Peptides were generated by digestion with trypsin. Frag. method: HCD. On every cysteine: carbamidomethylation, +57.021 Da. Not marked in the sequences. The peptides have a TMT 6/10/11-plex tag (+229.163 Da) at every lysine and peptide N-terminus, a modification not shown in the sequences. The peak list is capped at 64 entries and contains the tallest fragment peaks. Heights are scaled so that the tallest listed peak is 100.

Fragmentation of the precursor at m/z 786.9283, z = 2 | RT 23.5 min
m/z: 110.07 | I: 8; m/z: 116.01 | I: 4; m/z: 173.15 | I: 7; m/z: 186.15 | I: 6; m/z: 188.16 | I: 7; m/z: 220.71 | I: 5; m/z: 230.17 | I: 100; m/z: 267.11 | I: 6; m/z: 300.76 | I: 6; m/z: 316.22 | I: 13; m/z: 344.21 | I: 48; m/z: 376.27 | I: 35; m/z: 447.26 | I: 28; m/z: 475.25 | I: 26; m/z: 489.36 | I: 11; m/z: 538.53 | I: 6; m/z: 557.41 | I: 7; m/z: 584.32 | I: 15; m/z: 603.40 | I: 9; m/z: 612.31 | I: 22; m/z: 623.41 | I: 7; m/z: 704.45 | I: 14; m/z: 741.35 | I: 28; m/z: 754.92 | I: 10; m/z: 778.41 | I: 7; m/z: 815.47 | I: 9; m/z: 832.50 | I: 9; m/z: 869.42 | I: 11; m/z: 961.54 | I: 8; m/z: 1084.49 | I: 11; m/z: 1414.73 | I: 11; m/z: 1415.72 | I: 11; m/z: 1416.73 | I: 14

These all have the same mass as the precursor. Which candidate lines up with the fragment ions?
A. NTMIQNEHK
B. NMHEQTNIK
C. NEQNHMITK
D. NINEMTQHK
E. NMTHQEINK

Choice B, NMHEQTNIK. b and y ions matched to peaks: 2 for A, 12 for B, 2 for C, 2 for D and 4 for E.

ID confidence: 99%
What each peak is: y1 at 376.27, y2 at 489.36, y3 at 603.40, y4 at 704.45, y5 at 832.50, y6 at 961.54, b1 at 344.21, b2 at 475.25, b3 at 612.31, b4 at 741.35, b5 at 869.42, b7 at 1084.49, y5-NH3 at 815.47, a1 at 316.22, a2 at 447.26, a3 at 584.32, precursor-NH3^2 at 778.41, int(HE) at 267.11, H immonium at 110.07, intact tag at 230.17